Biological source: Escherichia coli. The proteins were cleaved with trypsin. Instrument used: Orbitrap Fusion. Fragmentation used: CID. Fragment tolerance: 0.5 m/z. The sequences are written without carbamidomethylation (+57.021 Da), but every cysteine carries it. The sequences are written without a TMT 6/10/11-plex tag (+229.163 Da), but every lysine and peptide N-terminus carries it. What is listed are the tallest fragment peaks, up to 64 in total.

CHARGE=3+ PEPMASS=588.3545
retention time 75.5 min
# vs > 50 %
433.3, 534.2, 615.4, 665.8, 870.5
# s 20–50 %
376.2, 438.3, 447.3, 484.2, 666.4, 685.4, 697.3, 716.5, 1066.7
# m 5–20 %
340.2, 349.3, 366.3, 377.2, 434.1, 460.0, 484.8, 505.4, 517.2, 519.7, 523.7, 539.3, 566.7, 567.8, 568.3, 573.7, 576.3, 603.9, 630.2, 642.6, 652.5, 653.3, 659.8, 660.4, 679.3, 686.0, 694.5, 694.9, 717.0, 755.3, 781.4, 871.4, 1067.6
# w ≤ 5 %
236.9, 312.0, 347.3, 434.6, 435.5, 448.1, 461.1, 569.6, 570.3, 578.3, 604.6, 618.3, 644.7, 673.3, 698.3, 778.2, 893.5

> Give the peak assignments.
b10^2+ at 665.8; y2 at 433.3; b6 at 870.5; y3 or b8^2+ at 534.2; b9^2+ at 615.4; y1 at 376.2; y6^2+ at 447.3; y6-H2O^2+ at 438.3; b11-H2O^2+ at 685.4; b7^2+ at 484.2; y4 at 697.3; b8 at 1066.7; y4-H2O at 679.3; y4^2+ at 349.3; y2 iso1 at 434.1; b6 iso1 at 871.4; b5 at 755.3; b8 iso1 at 1067.6; y1 iso1 at 377.2; y4 iso1 at 698.3; y6 at 893.5

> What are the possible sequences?
EGILLDPVYTGK
Reliability: 0.99

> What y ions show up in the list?
y1, y2, y4 and y6.

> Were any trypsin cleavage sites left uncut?
None present.

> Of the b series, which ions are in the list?
b5, b6, b7, b8, b9 and b10.

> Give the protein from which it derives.
D-cysteine desulfhydrase (dcyD, Q8XBC7), residues 279 to 290.